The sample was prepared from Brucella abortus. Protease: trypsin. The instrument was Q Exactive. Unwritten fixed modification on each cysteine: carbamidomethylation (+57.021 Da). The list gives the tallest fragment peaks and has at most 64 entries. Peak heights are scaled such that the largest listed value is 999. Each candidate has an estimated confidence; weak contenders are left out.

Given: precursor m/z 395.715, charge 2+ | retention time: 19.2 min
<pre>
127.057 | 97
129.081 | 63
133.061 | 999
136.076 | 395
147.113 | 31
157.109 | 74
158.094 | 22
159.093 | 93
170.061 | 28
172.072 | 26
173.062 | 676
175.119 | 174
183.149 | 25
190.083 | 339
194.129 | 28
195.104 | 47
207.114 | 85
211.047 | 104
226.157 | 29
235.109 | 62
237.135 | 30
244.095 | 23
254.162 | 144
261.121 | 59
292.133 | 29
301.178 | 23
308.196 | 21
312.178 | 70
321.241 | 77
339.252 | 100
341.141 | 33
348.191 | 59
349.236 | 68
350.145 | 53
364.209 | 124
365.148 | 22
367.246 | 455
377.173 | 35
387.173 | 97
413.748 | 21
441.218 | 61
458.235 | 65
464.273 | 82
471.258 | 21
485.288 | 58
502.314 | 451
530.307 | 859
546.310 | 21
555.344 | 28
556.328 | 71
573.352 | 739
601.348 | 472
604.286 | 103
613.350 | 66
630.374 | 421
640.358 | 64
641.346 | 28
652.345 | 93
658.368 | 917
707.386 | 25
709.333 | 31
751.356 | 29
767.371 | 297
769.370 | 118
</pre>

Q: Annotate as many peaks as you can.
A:
- y1, 133.061
- immonium Y, 136.076
- y2-H2O, 172.072
- y2, 190.083
- int. YA-CO, 207.114
- int. YA, 235.109
- b2-NH3, 237.135
- y3-NH3, 244.095
- b2, 254.162
- y3, 261.121
- b5^2, 301.178
- a3, 339.252
- int. IYA, 348.191
- b3-H2O, 349.236
- b3, 367.246
- a4, 502.314
- b4, 530.307
- a5, 573.352
- b5, 601.348
- a6, 630.374
- b6-H2O, 640.358
- b6-NH3, 641.346
- b6, 658.368

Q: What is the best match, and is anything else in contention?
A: RPIYAGN [fairly confident, 95%]